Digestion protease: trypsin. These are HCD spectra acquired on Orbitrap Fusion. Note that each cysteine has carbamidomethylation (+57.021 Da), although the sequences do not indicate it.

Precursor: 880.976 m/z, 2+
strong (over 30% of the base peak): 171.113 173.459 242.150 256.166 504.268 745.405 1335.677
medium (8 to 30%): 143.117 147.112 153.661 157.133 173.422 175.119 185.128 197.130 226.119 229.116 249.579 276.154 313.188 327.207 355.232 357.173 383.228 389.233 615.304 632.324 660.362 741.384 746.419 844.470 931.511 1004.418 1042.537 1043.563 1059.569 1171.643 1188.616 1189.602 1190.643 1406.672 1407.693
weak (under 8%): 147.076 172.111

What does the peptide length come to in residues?
Number of residues: 16.

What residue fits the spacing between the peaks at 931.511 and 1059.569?
The gap is 128.058, which matches glutamine (Q), residue mass 128.059.

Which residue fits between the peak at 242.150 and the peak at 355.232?
The peaks are 113.082 apart, matching leucine or isoleucine (L/I) with residue mass 113.084.

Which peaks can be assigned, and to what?
143.117 a2; 147.112 y1; 157.133 internal-AL-CO; 171.113 b2; 185.128 internal-AL; 229.116 internal-DL; 242.150 b3; 256.166 internal-AAL; 276.154 y2; 355.232 b4; 389.233 y3; 504.268 y4; 615.304 y5-NH3; 632.324 y5; 745.405 y6; 844.470 y7; 931.511 y8; 1042.537 y9-NH3; 1059.569 y9; 1188.616 y10; 1335.677 y11

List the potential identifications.
VAALAFEQSVLQDLEK - secure

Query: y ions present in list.
y1, y2, y3, y4, y5, y6, y7, y8, y9, y10 and y11.